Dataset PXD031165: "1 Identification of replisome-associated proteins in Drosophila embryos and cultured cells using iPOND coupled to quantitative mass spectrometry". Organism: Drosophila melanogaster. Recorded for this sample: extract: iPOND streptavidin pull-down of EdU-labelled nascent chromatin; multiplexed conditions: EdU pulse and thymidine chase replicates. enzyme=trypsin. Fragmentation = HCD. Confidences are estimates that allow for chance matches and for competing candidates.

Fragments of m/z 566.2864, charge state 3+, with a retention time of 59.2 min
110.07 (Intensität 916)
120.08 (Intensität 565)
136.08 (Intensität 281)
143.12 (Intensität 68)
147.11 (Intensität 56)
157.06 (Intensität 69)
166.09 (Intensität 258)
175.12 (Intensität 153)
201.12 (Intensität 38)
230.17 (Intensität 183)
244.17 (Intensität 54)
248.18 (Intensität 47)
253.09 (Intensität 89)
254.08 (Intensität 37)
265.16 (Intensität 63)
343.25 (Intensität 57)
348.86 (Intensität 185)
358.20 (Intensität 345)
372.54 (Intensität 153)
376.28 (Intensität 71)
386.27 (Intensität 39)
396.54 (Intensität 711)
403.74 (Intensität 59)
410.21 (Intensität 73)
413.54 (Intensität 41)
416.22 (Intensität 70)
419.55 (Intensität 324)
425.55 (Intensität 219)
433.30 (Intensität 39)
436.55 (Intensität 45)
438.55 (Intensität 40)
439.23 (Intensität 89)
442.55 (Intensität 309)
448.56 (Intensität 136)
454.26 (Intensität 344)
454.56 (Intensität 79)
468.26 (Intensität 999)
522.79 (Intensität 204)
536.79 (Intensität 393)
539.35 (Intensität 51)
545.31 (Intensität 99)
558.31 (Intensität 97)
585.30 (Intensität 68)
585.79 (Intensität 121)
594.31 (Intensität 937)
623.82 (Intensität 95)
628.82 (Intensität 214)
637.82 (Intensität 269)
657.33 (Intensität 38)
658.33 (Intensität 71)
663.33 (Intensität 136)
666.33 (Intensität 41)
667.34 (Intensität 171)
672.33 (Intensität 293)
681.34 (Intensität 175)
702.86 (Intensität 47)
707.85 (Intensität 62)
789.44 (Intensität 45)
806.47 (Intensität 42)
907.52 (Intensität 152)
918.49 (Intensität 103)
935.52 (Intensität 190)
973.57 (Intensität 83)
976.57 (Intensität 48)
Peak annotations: y1+ = 166.09; y2+ = 265.16; b1+ = 386.27; b5+ = 806.47; b5++ = 403.74; b6+ = 935.52; b6++ = 468.26; b7++ = 536.79; b8++ = 594.31; b9++ = 637.82; b10++ = 681.34; b3-NH3+ = 539.35; b5-NH3+ = 789.44; b6-NH3+ = 918.49; b8-H2O++ = 585.30; b8-NH3++ = 585.79; b9-H2O++ = 628.82; b10-H2O++ = 672.33; b11-H2O++ = 707.85; a6+ = 907.52; internal HD = 253.09; H immonium = 110.07; F immonium = 120.08; Y immonium = 136.08; tag ion = 230.17
Hits:
  [+229.1629]-RLGYSEHDSSAVF 99%
PTMs: a TMT 6/10/11-plex tag on the N-terminus; Molecular formula: C72[13C]4H114N19[15N]O24; Precursor error: -2.7 ppm; Matched intensity: 57%; Bond coverage: 9 of 12; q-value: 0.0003; Protein: Cytokine-like nuclear factor N-PAC (Ndf, Q8T079); Taxon: Drosophila melanogaster; Observed mass: 1695.837 Da